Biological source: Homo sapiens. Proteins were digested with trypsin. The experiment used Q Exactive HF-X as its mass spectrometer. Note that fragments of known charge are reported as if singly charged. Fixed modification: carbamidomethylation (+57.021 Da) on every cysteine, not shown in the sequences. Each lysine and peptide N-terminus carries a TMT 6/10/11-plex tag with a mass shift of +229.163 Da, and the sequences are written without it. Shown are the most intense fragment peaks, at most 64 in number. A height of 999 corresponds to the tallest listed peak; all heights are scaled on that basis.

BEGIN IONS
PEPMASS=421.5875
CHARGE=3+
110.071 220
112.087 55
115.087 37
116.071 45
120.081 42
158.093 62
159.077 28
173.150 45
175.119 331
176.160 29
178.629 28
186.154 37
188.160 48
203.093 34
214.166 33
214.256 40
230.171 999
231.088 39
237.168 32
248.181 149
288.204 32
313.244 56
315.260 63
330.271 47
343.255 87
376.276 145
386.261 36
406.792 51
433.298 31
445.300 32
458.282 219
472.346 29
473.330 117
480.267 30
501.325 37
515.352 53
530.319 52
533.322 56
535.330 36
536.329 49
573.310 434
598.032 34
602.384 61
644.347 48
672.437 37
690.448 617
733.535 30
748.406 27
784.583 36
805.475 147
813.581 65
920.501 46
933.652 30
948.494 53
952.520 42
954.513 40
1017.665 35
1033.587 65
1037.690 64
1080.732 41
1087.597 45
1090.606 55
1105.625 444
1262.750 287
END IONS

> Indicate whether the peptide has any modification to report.
No, there is none to report.

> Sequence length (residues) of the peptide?
The peptide is 7 residues long.

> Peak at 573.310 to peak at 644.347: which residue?
Difference 71.037, in line with alanine (A) (residue mass 71.037).

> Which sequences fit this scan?
LDDASKR (high)

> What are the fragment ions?
112.09: Imm-R-NH3; 158.09: y1-NH3+; 175.12: y1+; 230.17: cleaved tag; 315.26: a1+; 343.26: b1+; 458.28: b2+; 515.35: y2-NH3+; 573.31: b3+; 602.38: y3-NH3+; 644.35: b4+; 672.44: y4-H2O+; 690.45: y4+; 805.48: y5+; 920.50: y6+; 1262.75: parent+

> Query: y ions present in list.
y1, y4, y5 and y6.